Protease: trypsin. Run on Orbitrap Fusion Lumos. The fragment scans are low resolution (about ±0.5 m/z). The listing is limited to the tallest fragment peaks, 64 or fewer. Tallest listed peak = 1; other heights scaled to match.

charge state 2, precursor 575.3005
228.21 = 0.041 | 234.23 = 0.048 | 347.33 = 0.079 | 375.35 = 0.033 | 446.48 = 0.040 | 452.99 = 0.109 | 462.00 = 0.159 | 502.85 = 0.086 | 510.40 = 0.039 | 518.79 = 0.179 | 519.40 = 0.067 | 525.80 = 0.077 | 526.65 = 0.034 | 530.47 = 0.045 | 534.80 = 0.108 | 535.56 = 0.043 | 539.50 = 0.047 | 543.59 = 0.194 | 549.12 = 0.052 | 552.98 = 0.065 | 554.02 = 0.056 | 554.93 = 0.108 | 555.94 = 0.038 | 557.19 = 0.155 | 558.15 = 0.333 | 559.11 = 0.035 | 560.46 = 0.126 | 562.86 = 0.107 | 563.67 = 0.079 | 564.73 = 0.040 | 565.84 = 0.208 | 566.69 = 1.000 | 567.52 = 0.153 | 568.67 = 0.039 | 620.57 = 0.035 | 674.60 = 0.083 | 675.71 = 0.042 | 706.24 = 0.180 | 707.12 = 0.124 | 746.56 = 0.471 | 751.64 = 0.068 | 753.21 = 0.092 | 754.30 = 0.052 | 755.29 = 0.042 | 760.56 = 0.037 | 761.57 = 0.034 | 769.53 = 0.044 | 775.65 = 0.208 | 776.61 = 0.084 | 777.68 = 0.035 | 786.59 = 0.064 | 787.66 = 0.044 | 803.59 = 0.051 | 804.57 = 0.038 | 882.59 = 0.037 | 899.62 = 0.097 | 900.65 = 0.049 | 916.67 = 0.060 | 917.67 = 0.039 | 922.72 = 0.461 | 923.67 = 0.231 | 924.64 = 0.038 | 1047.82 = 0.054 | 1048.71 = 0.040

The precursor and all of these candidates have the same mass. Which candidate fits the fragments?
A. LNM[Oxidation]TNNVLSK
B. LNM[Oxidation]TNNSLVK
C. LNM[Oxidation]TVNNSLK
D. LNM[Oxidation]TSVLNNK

A, sequence LNM[Oxidation]TNNVLSK. The b and y ions that match come to 13 for A, 9 for B, 9 for C and 8 for D.

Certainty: confident
Peak annotations:
  234.23 y2 +SK
  446.48 y4 +VL
  560.46 y5 +N
  674.60 y6 +N
  775.65 y7 +T
  922.72 y8 +M[Oxidation]
  462.00 y8^2
  518.79 y9^2 +N
  228.21 b2 +LN
  375.35 b3 +M[Oxidation]
  803.59 b7
  916.67 b8 +L
  543.59 y5-NH3
  452.99 y8-H2O^2
  786.59 b7-NH3
  899.62 b8-NH3
  566.69 precursor-H2O^2
  675.71 y6 iso1
  776.61 y7 iso1
  900.65 b8-NH3 iso1
  917.67 b8 iso1
  923.67 y8 iso1